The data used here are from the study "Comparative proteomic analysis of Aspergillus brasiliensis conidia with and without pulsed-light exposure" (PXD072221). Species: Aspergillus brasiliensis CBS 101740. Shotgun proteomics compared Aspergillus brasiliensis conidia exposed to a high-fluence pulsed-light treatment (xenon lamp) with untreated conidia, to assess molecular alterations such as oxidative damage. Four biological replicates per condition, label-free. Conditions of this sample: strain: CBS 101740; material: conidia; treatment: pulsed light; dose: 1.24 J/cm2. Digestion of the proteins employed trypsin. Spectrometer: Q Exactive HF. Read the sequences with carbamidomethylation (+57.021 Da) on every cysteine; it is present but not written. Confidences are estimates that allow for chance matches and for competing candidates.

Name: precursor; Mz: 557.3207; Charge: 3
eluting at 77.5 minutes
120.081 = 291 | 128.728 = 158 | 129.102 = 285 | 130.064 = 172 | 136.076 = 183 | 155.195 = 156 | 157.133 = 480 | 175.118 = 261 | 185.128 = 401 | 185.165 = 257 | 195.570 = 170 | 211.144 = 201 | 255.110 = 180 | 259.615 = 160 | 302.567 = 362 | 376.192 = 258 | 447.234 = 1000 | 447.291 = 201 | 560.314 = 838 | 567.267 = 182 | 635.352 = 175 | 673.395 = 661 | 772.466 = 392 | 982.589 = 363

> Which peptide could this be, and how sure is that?
ALESSISPIVILASNR [99%]

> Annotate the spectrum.
157.133 (a2) | 175.118 (y1) | 185.128 (b2) | 211.144 (int(PI)) | 376.192 (y3) | 447.234 (y4) | 560.314 (y5) | 673.395 (y6) | 772.466 (y7)

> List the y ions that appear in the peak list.
y1, y3, y4, y5, y6 and y7.

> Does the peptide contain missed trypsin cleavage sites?
It has none.

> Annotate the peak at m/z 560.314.
The peak at m/z 560.314 is assigned to y5, which represents the last 5 residues (LASNR), charge 1+.